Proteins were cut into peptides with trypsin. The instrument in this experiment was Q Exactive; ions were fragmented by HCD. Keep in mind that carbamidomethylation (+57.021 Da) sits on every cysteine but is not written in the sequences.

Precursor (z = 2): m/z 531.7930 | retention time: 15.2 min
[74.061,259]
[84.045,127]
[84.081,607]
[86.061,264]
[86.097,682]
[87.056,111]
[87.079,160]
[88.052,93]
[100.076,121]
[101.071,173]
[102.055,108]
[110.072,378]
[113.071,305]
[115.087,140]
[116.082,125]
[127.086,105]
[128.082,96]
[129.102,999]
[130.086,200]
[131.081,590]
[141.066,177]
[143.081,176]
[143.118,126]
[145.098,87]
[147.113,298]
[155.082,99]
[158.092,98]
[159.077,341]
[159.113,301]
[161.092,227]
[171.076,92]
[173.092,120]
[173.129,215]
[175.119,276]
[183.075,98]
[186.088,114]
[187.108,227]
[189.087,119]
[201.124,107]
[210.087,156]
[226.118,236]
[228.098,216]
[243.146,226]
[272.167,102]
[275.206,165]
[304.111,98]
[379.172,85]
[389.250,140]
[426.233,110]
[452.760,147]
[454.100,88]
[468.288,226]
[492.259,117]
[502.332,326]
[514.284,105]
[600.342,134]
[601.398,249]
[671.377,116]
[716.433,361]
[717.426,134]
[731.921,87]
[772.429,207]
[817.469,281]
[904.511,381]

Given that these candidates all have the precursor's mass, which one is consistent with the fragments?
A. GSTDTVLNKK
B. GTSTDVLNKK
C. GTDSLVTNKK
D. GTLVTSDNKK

Candidate B.

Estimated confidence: 0.99
Assignments: {"T immonium": 74.061, "K-NH3 immonium": 84.081, "L/I immonium": 86.097, "N immonium": 87.056, "y(1)-H2O": 129.102, "y(1)-NH3": 130.086, "a(2)": 131.081, "b(2)-H2O": 141.066, "y(1)": 147.113, "b(2)": 159.077, "b(3)-H2O": 228.098, "y(2)": 275.206, "y(3)": 389.250, "y(8)++": 452.760, "y(4)": 502.332, "y(5)": 601.398, "y(6)": 716.433, "y(7)": 817.469, "y(8)": 904.511}